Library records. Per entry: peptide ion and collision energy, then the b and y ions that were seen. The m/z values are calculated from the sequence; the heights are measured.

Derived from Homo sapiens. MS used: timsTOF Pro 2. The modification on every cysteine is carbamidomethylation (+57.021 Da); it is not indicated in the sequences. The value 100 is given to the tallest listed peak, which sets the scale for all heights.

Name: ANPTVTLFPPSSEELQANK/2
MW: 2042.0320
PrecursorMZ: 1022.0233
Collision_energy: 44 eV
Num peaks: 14
261.156 75 y_2
332.193 56 y_3
384.188 25 b_4
483.256 100 b_5
584.304 56 b_6
697.388 71 b_7
831.421 72 y_7
844.456 99 b_8
918.453 43 y_8
1005.485 64 y_9
1102.537 48 y_10
1199.590 55 y_11
1346.659 89 y_12
1560.790 28 y_14

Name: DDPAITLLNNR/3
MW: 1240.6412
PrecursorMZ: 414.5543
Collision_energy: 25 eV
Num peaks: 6
289.162 82 y_2
403.205 89 y_3
506.301 100 y_9++
516.289 75 y_4
563.814 66 y_10++
629.373 30 y_5

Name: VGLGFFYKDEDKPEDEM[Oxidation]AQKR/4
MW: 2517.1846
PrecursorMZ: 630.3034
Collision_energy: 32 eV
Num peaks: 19
303.214 68 y_2
325.176 57 y_5++
327.203 73 b_4
474.271 100 b_5
502.310 86 y_4
560.259 64 y_9++
621.340 46 b_6
624.306 64 y_10++
636.301 64 b_11++
681.820 58 y_11++
700.348 29 b_12++
746.341 80 y_12++
778.388 51 y_6
803.854 14 y_13++
867.902 34 y_14++
870.909 51 b_15++
893.415 52 y_7
949.433 48 y_15++
1119.510 41 y_9

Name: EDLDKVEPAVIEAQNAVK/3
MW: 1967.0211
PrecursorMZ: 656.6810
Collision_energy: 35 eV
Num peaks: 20
246.181 22 y_2
317.218 33 y_3
358.161 42 b_3
431.261 54 y_4
436.745 61 y_8++
463.727 25 b_8++
473.188 100 b_4
499.245 60 b_9++
548.780 42 b_10++
559.320 42 y_5
601.283 31 b_5
630.357 72 y_6
634.846 31 y_12++
700.351 34 b_6
759.400 52 y_7
829.394 36 b_7
872.484 38 y_8
971.552 23 y_9
997.484 22 b_9
1096.552 15 b_10

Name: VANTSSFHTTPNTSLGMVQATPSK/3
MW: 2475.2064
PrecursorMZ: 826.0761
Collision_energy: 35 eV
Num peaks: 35
285.156 22 b_3
331.198 100 y_3
386.203 44 b_4
432.245 49 y_4
503.282 27 y_5
516.281 31 y_10++
523.749 46 b_10++
559.797 33 y_11++
560.267 22 b_6
631.341 38 y_6
679.820 80 b_13++
707.336 31 b_7
715.869 84 y_14++
723.336 50 b_14++
730.409 62 y_7
766.393 45 y_15++
779.878 44 b_15++
808.389 57 b_16++
844.395 28 b_8
861.450 26 y_8
873.909 32 b_17++
918.471 79 y_9
923.444 28 b_18++
958.980 22 y_18++
987.473 11 b_19++
1022.991 22 b_20++
1031.555 31 y_10
1046.490 37 b_10
1073.515 37 b_21++
1096.536 33 y_21++
1118.587 24 y_11
1143.543 22 b_11
1153.558 24 y_22++
1189.076 31 y_23++
1219.635 27 y_12

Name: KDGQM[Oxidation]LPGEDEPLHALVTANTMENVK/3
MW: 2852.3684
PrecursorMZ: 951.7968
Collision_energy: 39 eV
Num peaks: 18
360.224 58 y_3
608.761 100 b_11++
620.307 89 y_5
689.329 11 b_6
714.369 79 y_13++
782.359 33 b_14++
786.381 57 b_7
819.438 15 y_15++
835.398 22 y_7
874.420 63 b_16++
883.959 60 y_16++
906.435 56 y_8
941.472 58 y_17++
1007.483 73 y_9
1034.504 58 y_19++
1087.472 56 b_10
1106.551 27 y_10
1363.144 44 y_25++

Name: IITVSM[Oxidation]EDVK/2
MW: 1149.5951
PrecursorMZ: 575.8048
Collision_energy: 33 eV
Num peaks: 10
246.181 23 y_2
328.223 38 b_3
490.251 41 y_4
637.286 43 y_5
661.359 18 b_6
724.318 55 y_6
790.401 40 b_7
823.387 50 y_7
924.434 100 y_8
1037.518 28 y_9

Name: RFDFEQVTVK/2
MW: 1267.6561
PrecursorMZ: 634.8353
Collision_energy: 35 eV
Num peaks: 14
246.181 100 y_2
347.229 69 y_3
419.204 82 b_3
446.297 62 y_4
566.272 97 b_4
574.356 49 y_5
695.315 72 b_5
703.398 61 y_6
823.373 73 b_6
850.467 46 y_7
922.442 97 b_7
1023.489 72 b_8
1112.562 67 y_9
1122.558 33 b_9

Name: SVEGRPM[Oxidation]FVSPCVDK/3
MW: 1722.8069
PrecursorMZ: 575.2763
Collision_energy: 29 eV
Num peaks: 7
262.140 72 y_2
618.292 58 y_5
704.839 100 y_12++
705.324 64 y_6
769.361 99 y_13++
818.895 92 y_14++
920.429 100 b_8

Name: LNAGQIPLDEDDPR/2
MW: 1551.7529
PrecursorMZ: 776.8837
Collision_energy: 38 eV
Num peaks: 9
272.172 59 y_2
387.199 68 y_3
484.251 66 b_5
502.226 59 y_4
597.336 100 b_6
631.268 36 y_5
956.432 30 y_8
1069.516 18 y_9
1197.575 36 y_10

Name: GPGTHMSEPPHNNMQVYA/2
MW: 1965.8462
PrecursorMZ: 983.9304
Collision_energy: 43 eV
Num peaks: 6
797.325 100 b_8
976.431 98 y_8
1128.489 94 b_11
1170.536 89 y_10
1242.532 75 b_12
1299.579 70 y_11

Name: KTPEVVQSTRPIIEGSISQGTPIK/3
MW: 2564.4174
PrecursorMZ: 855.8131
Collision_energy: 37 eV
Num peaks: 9
260.197 71 y_2
327.203 57 b_3
357.250 100 y_3
456.245 43 b_4
892.499 83 y_17++
1006.063 61 y_19++
1054.571 42 b_20++
1120.118 23 y_21++
1168.645 37 y_22++